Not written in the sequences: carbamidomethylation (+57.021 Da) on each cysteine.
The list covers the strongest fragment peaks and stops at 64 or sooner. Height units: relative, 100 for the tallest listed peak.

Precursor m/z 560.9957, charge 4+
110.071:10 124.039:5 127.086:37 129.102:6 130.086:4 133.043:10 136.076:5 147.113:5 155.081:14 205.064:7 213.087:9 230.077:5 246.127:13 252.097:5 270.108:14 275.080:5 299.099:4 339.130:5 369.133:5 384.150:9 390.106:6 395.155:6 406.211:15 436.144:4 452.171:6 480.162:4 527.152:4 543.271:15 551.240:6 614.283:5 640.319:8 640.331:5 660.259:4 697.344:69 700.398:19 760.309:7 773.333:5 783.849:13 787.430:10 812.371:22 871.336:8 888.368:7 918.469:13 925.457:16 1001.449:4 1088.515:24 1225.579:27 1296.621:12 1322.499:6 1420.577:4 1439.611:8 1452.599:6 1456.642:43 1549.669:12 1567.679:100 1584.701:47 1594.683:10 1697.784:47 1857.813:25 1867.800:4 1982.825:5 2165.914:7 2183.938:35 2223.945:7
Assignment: GPDNCIQCAHYIDGPHCVK (confidence 99%)
Modified residues: only the fixed ones; Elemental formula: C93H141N29O30S3; Monoisotopic mass: 2239.9561 Da; Precursor error: -1.1 ppm; Explained intensity: 78%; Bonds covered: 17 of 18; Residues whose order the peaks leave open: C17-V18
Annotation: 110.071 (imm H), 127.086 (a_2), 129.102 (y_1-H2O), 130.086 (y_1-NH3), 133.043 (imm C(cam)), 136.076 (imm Y), 147.113 (y_1), 155.081 (b_2), 213.087 (int(PD)), 230.077 (int(DN)), 252.097 (b_3-H2O), 270.108 (b_3), 275.080 (int(NC)), 369.133 (int(CAH)), 384.150 (b_4), 390.106 (int(DNC)), 406.211 (y_3), 452.171 (int(GPHC)), 527.152 (b_5-NH3), 543.271 (y_4), 640.319 (y_5), 697.344 (y_6), 783.849 (y_13-H2O^2), 812.371 (y_7), 925.457 (y_8), 1088.515 (y_9), 1225.579 (y_10), 1296.621 (y_11), 1439.611 (y_12-NH3), 1456.642 (y_12), 1567.679 (y_13-NH3), 1584.701 (y_13), 1697.784 (y_14), 1857.813 (y_15), 2165.914 (y_18-H2O), 2183.938 (y_18)

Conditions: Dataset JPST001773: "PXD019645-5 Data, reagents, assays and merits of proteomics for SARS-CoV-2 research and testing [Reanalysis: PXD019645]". The digestion used trypsin. The instrument used was Orbitrap Fusion Lumos.